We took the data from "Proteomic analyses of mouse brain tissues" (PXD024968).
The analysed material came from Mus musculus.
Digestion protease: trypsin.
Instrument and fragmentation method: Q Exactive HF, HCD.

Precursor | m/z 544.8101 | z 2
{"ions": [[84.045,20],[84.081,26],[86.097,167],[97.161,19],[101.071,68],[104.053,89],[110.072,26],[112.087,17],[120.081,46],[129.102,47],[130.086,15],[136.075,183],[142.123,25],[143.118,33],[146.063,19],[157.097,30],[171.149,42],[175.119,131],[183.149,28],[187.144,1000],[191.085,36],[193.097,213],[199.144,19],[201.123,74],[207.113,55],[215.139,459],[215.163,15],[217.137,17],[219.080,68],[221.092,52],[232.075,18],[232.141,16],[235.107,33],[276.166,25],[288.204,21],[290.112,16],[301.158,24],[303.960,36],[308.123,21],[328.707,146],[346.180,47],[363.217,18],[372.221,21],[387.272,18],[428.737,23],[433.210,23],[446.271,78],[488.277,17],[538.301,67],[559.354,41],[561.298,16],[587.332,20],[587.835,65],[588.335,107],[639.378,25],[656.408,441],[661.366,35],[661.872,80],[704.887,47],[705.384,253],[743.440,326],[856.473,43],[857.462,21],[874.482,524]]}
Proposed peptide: TLMSPLGITR
How sure: very high
Alternatives: none in contention
Mods: none
Chemical formula: C47H85N13O14S
Precursor error: -0.3 ppm
Explained intensity: 66%
Bond coverage: 7 of 9
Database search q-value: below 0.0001
Order taken from the database: T1-L2, G7-I8
Fragment matches:
86.097  imm L/I
104.053  imm M
112.087  imm R-NH3
175.119  y1
187.144  a2
191.085  MS-CO internal
215.139  b2
219.080  MS internal
276.166  y2
328.707  y6 2+
346.180  b3
363.217  y7-H2O 2+
372.221  y7 2+
428.737  y8-H2O 2+
433.210  b4
446.271  y4
559.354  y5
639.378  y6-NH3
656.408  y6
743.440  y7
856.473  y8-H2O
857.462  y8-NH3
874.482  y8